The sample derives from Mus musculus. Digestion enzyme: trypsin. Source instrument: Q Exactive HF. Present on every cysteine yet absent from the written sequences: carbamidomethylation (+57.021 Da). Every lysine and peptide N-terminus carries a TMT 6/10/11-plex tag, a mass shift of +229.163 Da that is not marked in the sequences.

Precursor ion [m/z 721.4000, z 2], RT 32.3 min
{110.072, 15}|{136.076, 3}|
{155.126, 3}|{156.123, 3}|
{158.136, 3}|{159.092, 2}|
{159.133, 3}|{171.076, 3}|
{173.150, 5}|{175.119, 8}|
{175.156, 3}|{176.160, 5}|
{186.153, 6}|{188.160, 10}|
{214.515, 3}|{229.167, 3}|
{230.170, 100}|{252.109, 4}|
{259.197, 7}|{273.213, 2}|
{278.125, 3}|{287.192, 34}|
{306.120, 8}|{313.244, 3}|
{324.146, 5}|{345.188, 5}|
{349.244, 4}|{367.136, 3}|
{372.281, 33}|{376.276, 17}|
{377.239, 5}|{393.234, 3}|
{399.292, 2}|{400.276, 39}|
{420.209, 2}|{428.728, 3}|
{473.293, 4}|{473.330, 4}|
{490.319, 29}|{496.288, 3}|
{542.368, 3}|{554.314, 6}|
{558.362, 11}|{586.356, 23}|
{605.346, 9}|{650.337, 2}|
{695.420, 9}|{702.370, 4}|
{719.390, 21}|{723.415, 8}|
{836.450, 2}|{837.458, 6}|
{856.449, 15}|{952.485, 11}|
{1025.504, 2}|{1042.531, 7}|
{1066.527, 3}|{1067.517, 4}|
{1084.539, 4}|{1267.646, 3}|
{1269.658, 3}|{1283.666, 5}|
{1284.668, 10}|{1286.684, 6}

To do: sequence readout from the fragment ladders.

Precursor record: m/z 721.4000 | charge 2+ | neutral mass 1440.785 Da.

y series (read from the C-terminus; start 19.018, water plus a proton):
y1 376.276: +357.258 = K(+229.16)
y2 490.319: +114.043 = N
y3 605.346: +115.027 = D
y4 719.390: +114.044 = N
y5 856.449: +137.059 = H
y6 1042.531: +186.082 = W
Delta (MH+ - last y): 399.26 = perhaps A + V, or G + L/I, after taking off the terminal +229.16 (order unknown)

b-ion series, N-terminus onward, starting at 1.007 (a proton):
b1 287.192: +286.185 = G with the terminal +229.16
b2 400.276: +113.084 = L/I
b3 586.356: +186.080 = W
b4 723.415: +137.059 = H
b5 837.458: +114.043 = N
b6 952.485: +115.027 = D
b7 1066.527: +114.042 = N
Interval from the last b ion to the full peptide (MH+ less H2O): 357.26 = K(+229.16)

So the match is GIWHNDNK, and its mass works out to 1440.788 Da. The steps do not tell L from I, so the letters chosen there are not shown by the ladders.

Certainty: 90%
Explained peaks: imm H (110.072), imm W (159.092), tag ion (230.170), HN internal (252.109), a1 (259.197), b1 (287.192), WH internal (324.146), HND internal (367.136), a2 (372.281), y1 (376.276), b2 (400.276), y5(2+) (428.728), y2-NH3 (473.293), y2 (490.319), a3 (558.362), b3 (586.356), y3 (605.346), a4 (695.420), y4-NH3 (702.370), y4 (719.390), b4 (723.415), b5 (837.458), y5 (856.449), b6 (952.485), y6-NH3 (1025.504), y6 (1042.531), b7 (1066.527)